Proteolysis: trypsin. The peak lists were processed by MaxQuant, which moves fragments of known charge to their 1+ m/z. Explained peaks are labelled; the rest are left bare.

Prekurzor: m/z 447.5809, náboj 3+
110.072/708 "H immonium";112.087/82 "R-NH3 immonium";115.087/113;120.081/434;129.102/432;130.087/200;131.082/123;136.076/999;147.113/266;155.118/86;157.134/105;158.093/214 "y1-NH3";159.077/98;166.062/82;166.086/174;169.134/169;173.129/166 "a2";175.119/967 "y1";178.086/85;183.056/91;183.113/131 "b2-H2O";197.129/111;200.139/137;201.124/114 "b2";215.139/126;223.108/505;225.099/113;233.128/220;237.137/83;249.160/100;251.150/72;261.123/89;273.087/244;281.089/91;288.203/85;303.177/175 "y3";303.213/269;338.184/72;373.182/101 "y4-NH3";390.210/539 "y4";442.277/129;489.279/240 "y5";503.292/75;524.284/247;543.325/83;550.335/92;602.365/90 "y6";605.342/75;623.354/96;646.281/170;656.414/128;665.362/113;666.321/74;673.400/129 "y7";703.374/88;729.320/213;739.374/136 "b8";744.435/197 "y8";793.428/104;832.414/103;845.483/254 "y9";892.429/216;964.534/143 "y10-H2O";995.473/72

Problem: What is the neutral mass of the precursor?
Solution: Multiplying (m/z − 1.00728) by 3 gives a neutral mass of 1339.721 Da.

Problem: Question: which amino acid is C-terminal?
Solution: Arginine, i.e. R.

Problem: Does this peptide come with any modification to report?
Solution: No.

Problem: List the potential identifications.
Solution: LSASHTAALVSGAR [firm, 99%]

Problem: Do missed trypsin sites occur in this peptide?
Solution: The peptide contains none.